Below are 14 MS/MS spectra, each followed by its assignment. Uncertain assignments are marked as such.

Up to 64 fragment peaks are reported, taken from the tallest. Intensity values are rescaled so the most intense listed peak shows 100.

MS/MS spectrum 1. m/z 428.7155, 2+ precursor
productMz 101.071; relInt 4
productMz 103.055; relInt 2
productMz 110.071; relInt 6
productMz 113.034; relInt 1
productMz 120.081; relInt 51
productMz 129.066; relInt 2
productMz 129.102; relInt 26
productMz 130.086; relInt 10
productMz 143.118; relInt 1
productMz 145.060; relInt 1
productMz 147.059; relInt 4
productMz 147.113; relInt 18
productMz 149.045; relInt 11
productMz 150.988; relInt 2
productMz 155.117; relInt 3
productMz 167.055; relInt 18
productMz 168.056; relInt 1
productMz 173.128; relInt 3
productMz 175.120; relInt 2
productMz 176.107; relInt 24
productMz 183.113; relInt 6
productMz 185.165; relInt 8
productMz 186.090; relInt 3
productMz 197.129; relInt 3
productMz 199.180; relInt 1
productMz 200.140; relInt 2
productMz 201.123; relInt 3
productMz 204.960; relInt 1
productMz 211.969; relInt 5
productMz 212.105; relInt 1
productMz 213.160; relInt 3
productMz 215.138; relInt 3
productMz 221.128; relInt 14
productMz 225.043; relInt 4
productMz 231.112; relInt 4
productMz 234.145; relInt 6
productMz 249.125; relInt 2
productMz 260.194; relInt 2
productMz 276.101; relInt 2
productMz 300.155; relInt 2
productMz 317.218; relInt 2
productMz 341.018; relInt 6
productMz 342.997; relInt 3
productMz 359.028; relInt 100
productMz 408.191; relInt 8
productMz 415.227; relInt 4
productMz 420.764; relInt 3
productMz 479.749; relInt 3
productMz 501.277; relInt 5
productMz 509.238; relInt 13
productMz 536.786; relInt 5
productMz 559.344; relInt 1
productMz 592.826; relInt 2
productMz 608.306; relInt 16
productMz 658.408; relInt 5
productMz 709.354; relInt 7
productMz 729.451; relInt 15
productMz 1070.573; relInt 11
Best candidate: FTVTC[+71.0371]SK
Est. probability: 0.90
Source protein: tRNA pseudouridine synthase B (truB, P32732)
Protein positions: 168-174
Peaks accounted for:
120.081 → Imm-F
129.102 → y1-H2O
130.086 → y1-NH3
147.113 → y1
221.128 → a2
231.112 → b2-H2O
234.145 → y2
249.125 → b2
408.191 → y3
509.238 → y4
608.306 → y5
709.354 → y6

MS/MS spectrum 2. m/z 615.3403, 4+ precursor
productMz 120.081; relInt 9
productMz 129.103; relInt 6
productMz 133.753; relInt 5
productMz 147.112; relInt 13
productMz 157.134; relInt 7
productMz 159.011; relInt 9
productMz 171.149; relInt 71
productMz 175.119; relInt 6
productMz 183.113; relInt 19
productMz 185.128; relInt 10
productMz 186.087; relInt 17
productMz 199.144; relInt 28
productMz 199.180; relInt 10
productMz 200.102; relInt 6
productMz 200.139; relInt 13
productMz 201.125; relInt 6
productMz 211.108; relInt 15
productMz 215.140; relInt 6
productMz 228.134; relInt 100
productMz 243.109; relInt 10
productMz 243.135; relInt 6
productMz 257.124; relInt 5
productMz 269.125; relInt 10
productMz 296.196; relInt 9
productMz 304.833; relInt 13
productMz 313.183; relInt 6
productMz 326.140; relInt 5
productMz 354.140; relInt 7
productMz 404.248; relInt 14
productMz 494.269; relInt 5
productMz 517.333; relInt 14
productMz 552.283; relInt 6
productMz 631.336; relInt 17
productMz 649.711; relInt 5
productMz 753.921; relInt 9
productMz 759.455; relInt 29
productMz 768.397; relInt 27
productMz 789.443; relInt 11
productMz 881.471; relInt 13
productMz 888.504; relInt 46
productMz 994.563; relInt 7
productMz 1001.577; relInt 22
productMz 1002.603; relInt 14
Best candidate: no reliable match

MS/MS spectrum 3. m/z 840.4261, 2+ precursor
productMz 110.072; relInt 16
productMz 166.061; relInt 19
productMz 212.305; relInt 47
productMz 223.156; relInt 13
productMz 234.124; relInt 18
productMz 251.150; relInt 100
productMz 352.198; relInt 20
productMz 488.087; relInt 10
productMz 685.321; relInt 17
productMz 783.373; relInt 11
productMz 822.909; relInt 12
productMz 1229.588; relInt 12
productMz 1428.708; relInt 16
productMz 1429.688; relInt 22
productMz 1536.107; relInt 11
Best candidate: LHTVSDEVLSAHEGGK as its M+1 isotope
Est. probability: 0.90
Peaks accounted for:
110.072 → Imm-H
223.156 → a2
251.150 → b2
352.198 → b3
685.321 → y7
783.373 → y15²⁺
1428.708 → y14

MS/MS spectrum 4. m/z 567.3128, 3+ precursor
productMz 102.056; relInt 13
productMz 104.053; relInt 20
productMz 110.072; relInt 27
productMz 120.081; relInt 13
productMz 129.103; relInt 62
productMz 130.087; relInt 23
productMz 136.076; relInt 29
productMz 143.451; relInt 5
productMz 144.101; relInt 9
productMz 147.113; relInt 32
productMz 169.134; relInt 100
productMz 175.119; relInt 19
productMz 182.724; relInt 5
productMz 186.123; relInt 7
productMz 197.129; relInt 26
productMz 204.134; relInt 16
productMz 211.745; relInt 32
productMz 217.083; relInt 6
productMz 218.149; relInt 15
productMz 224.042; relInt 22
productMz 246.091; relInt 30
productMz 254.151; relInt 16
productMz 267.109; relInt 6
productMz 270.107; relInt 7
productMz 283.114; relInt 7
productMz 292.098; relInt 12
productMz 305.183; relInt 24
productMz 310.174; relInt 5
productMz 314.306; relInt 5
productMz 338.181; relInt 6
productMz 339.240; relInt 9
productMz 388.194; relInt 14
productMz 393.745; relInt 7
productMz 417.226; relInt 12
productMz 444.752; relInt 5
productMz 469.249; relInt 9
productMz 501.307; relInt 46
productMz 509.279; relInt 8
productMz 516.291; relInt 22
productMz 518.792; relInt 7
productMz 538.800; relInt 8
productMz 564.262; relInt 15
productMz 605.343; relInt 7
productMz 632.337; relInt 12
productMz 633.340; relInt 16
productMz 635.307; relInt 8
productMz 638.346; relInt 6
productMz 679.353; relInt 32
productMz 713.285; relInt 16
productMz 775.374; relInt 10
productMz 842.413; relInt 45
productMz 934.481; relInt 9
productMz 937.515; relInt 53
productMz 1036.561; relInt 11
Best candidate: unidentified

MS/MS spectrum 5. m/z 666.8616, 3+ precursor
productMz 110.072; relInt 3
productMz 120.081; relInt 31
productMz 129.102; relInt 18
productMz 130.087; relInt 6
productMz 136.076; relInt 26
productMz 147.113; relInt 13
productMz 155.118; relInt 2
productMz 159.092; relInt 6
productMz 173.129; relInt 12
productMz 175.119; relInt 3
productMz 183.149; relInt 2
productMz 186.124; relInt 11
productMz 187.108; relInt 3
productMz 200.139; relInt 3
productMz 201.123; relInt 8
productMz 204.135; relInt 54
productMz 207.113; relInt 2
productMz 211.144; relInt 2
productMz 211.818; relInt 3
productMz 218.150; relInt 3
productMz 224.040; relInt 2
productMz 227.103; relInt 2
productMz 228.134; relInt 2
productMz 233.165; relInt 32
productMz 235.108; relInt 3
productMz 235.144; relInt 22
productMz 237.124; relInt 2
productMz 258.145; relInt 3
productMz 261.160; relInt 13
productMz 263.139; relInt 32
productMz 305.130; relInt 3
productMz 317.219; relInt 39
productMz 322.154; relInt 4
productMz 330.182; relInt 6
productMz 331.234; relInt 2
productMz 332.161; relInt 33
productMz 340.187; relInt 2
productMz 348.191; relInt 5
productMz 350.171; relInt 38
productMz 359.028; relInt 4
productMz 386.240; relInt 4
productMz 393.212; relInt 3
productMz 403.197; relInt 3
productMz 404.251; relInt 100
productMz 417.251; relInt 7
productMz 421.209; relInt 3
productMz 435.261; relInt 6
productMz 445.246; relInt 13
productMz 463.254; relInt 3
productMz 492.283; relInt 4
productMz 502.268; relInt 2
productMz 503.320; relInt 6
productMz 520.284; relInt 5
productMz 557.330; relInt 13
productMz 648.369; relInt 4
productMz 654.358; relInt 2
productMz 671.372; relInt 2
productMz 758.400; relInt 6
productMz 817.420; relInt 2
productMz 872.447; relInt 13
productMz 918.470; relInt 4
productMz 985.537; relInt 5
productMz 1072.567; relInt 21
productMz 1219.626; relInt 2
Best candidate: no reliable match

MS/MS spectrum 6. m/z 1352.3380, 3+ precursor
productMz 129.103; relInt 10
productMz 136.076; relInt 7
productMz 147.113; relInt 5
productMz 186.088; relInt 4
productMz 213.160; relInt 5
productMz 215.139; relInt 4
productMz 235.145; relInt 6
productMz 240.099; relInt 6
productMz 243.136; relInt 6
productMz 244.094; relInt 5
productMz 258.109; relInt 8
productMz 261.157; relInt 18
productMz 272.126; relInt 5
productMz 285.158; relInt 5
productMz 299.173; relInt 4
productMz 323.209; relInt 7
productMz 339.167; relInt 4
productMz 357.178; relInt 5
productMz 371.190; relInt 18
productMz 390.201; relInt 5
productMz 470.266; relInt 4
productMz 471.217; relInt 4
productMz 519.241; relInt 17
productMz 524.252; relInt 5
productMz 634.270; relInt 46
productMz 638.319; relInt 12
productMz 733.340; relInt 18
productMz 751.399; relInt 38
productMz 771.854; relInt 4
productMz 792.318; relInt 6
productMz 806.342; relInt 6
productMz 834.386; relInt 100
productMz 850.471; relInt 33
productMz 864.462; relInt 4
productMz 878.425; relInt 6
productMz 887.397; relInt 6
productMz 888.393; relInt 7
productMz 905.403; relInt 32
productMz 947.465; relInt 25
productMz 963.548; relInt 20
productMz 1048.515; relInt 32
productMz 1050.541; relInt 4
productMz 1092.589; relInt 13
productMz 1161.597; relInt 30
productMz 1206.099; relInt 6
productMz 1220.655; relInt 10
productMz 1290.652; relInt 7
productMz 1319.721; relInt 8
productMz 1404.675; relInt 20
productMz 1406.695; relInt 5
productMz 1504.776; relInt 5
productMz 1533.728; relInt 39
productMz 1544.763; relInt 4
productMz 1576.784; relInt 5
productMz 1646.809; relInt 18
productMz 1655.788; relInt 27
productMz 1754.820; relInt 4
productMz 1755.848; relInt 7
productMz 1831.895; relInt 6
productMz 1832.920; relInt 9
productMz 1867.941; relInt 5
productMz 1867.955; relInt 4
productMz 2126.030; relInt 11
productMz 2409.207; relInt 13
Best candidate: VYGDDGGQLPPKEADIVIEQVNAIENELTITVDEENK
Est. probability: 0.99
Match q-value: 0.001
Source protein: Phosphoglucomutase (pgcA, P18159)
Protein positions: 157-193
Peaks accounted for:
129.103 → y1-H2O
136.076 → Imm-Y
147.113 → y1
186.088 → internal-GQ
213.160 → internal-IV
215.139 → internal-LT
235.145 → a2
240.099 → internal-EQ-H2O
243.136 → internal-IE
244.094 → internal-EN
258.109 → internal-EQ
261.157 → y2
285.158 → internal-VNA
299.173 → internal-GQL
323.209 → internal-PPK
339.167 → internal-EQV-H2O
357.178 → internal-EQV
371.190 → internal-IEQ
390.201 → y3
471.217 → internal-EQVN
519.241 → y4
634.270 → y5
638.319 → internal-PPKEAD
733.340 → y6
771.854 → b15²⁺
792.318 → b8
834.386 → y7
887.397 → b9-H2O
905.403 → b9
947.465 → y8
1048.515 → y9
1161.597 → y10
1290.652 → y11
1404.675 → y12
1533.728 → y13
1646.809 → y14
1655.788 → b16
1831.895 → y16
1867.941 → b18
2409.207 → b23

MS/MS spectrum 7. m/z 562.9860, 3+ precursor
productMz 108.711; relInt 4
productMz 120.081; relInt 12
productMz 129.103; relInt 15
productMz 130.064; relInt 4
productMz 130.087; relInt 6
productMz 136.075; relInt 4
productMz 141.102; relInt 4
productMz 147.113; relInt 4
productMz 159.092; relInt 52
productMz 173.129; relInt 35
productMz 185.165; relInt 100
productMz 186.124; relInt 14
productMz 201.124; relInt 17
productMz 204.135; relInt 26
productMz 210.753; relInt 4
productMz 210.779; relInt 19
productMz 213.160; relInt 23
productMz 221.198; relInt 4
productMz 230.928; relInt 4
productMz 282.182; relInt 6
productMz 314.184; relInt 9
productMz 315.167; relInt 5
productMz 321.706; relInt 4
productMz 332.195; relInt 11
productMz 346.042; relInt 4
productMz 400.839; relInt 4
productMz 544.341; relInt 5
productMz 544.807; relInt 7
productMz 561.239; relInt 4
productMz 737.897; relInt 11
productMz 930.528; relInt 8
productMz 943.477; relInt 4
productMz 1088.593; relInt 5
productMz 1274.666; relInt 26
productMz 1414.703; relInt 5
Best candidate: not identified

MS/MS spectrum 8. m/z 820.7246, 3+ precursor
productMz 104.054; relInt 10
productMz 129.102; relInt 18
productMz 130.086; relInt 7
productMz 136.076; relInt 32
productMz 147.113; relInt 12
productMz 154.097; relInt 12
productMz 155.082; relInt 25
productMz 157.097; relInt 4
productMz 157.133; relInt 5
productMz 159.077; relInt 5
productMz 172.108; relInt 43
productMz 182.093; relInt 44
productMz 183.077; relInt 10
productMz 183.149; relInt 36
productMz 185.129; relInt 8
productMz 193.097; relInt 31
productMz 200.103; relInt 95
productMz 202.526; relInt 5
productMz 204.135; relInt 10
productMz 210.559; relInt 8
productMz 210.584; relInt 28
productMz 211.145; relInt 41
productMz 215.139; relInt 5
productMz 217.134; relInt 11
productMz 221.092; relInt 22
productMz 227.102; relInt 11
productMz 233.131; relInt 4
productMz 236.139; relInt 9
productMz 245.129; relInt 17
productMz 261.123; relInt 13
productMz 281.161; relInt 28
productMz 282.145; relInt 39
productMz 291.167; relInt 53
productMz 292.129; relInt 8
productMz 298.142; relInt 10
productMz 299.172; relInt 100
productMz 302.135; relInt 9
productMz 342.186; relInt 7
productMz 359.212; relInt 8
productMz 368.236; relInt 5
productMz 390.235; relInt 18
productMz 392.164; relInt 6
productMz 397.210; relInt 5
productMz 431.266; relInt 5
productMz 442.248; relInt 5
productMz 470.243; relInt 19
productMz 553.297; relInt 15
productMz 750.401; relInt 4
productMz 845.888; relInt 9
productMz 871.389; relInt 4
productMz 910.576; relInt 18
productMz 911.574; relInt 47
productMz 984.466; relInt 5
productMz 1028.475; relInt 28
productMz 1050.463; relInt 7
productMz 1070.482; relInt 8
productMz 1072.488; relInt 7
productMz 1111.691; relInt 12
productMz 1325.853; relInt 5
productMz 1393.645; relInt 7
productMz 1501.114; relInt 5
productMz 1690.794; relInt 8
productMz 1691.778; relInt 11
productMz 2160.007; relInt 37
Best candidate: none found

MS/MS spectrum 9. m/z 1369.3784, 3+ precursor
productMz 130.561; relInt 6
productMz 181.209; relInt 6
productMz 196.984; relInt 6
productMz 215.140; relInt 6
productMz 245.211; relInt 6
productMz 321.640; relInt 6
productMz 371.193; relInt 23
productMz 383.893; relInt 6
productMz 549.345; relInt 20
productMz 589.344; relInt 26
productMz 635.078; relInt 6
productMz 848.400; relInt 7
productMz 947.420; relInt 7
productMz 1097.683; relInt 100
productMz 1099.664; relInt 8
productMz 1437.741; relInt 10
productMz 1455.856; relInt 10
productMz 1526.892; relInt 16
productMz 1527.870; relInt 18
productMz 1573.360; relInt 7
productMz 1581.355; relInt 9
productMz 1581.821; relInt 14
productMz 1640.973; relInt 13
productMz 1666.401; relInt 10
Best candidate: LEQYGGQAVSSIEELMETC[+71.0371]DIVIATTGVPGLIKPAFVR
Est. probability: 0.60
Peaks accounted for:
215.140 → a2
371.193 → b3
549.345 → y10²⁺
589.344 → y5
1097.683 → y10
1455.856 → y14
1526.892 → y15

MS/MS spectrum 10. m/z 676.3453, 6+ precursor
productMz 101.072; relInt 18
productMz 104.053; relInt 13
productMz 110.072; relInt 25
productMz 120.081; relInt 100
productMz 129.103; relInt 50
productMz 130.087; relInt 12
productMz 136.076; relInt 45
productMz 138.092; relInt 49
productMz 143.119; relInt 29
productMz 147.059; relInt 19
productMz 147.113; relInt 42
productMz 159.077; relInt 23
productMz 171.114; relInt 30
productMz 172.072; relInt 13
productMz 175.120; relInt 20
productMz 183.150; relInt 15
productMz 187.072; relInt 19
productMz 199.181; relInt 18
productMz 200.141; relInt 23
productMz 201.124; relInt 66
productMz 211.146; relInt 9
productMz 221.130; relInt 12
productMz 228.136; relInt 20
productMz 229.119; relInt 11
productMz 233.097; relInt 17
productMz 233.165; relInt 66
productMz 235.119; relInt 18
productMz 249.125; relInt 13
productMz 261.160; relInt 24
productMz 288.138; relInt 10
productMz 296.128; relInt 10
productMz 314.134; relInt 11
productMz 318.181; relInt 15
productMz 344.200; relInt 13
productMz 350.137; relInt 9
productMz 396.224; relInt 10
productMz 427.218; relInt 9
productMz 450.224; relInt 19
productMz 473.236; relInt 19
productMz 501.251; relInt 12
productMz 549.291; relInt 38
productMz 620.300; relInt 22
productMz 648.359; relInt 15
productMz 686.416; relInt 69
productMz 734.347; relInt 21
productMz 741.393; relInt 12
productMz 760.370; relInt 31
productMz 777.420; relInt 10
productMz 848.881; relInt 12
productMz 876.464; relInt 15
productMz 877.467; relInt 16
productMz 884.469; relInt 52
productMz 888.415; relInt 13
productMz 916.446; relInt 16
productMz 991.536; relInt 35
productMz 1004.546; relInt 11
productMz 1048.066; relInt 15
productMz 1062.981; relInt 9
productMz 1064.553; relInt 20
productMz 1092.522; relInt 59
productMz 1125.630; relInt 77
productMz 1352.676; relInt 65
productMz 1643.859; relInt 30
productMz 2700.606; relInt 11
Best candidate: SGKAEFNLNGLDADEYPHLPQIEEHHAIQIPTDLLK
Est. probability: 0.90
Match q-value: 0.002
Source protein: Beta sliding clamp (dnaN, P05649)
Protein positions: 108-143
Peaks accounted for:
101.072 → Imm-Q
110.072 → Imm-H
120.081 → Imm-F
129.103 → y1-H2O
130.087 → y1-NH3
136.076 → Imm-Y
147.113 → y1
314.134 → internal-PTD
344.200 → b4
427.218 → internal-IPTD
473.236 → b5
620.300 → b6
686.416 → y6
734.347 → b7
991.536 → y17²⁺
1048.066 → y18²⁺
1643.859 → y14

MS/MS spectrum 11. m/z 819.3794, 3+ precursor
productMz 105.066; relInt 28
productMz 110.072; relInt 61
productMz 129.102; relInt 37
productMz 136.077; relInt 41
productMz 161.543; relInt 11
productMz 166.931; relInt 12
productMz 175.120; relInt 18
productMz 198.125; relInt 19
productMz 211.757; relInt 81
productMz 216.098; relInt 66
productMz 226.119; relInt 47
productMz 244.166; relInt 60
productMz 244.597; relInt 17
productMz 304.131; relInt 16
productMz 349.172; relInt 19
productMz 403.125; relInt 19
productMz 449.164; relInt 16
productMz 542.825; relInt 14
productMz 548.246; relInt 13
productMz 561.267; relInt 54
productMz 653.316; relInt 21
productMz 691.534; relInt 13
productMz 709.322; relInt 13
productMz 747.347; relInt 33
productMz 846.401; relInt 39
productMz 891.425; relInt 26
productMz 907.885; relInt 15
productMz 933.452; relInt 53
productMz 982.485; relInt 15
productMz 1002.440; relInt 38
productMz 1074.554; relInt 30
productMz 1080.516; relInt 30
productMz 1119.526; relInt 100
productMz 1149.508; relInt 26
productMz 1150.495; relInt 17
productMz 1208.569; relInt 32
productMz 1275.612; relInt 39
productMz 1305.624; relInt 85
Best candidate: unknown

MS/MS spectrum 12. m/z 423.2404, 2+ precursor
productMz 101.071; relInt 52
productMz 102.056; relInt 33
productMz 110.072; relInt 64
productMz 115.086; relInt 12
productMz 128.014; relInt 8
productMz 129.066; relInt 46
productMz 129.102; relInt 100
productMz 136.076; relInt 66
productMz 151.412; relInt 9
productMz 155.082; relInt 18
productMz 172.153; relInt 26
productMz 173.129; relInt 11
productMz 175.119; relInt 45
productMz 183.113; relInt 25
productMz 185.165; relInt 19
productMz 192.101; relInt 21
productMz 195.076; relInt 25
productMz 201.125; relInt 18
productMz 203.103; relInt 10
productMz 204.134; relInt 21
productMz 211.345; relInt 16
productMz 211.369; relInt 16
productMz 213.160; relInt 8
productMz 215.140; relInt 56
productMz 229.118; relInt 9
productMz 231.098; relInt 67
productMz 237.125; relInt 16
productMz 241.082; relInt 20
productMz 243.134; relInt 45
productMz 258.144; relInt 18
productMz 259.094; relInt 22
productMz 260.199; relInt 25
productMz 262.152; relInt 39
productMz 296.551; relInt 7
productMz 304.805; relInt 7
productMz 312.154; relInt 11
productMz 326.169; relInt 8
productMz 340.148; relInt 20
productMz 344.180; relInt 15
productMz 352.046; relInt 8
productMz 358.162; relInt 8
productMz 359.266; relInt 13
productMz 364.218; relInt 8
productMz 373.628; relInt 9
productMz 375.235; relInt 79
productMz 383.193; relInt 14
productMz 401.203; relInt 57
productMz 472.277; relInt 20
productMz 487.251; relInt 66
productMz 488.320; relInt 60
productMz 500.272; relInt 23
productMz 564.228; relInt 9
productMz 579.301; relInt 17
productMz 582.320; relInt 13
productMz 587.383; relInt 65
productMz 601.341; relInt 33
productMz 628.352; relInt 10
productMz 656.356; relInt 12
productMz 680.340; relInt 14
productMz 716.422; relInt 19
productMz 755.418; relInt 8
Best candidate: EEVILSR
Est. probability: 0.95
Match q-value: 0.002
Source protein: tRNA uridine 5-carboxymethylaminomethyl modification enzyme MnmG (mnmG, P25812)
Protein positions: 399-405
Peaks accounted for:
102.056 → a1
175.119 → y1
231.098 → a2
241.082 → b2-H2O
259.094 → b2
262.152 → y2
340.148 → b3-H2O
358.162 → b3
375.235 → y3
488.320 → y4
587.383 → y5

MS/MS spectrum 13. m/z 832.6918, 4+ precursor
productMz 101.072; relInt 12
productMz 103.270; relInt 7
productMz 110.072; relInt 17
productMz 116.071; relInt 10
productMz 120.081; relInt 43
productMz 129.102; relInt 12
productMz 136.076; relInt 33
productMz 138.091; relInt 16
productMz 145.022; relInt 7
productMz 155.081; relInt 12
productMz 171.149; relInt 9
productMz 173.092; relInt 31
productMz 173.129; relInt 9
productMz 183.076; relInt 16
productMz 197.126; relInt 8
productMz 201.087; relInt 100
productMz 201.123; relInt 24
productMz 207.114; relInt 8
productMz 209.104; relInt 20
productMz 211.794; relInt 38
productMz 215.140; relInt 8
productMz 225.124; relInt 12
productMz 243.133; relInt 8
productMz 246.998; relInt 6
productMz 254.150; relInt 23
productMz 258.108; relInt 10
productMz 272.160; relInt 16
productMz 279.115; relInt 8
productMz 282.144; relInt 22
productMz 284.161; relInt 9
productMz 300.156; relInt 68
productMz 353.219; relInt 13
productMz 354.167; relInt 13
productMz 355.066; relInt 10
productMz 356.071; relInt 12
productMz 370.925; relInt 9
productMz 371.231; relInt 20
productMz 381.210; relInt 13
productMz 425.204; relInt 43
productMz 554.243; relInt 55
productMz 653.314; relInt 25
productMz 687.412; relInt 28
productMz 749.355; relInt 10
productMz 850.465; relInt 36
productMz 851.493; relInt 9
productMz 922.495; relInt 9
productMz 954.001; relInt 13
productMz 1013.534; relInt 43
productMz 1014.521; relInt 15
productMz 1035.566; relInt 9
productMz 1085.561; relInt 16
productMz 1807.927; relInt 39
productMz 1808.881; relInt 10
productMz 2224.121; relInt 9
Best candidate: no peptide assigned

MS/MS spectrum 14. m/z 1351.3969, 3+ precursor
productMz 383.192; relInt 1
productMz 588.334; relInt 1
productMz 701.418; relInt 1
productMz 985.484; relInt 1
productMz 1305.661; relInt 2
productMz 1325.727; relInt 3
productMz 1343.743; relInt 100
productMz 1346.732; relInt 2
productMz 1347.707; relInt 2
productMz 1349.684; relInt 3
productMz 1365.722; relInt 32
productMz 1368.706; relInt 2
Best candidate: unknown

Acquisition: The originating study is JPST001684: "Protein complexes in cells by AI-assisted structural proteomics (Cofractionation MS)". The sample was obtained from Bacillus subtilis subsp. subtilis str. 168. The proteins were cleaved with trypsin. For these measurements the instrument was Q Exactive.